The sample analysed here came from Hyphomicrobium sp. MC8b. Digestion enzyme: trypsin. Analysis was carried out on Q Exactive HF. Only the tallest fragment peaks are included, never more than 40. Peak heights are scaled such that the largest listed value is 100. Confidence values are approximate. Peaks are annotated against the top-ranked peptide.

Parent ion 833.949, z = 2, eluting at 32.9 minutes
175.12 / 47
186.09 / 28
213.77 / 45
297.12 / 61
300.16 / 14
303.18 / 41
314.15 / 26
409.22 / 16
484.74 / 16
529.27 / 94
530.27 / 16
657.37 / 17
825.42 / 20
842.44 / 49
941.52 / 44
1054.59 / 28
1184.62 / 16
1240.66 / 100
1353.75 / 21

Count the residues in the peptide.
Length: 15 residues.

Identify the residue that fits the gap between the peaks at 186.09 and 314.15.
Spacing 128.06 -> glutamine (Q), residue mass 128.06.

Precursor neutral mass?
1665.883 Da, found by subtracting 1.00728 from the m/z and multiplying the difference by 2.

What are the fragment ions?
175.12: y1+, 303.18: y2+, 529.27: y4+, 657.37: y5+, 842.44: y7+, 941.52: y8+, 1054.59: y9+, 1240.66: y11+, 1353.75: y12+, 186.09: b2+, 314.15: b3+, 297.12: b3-NH3+, 409.22: b4-H2O+, 300.16: internal IGE

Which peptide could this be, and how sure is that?
QGQIGELVNAKPEQR
Match probability: 0.99

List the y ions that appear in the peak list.
y1, y2, y4, y5, y7, y8, y9, y11 and y12.

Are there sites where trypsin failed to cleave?
The peptide contains none.

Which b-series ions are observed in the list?
b2 and b3.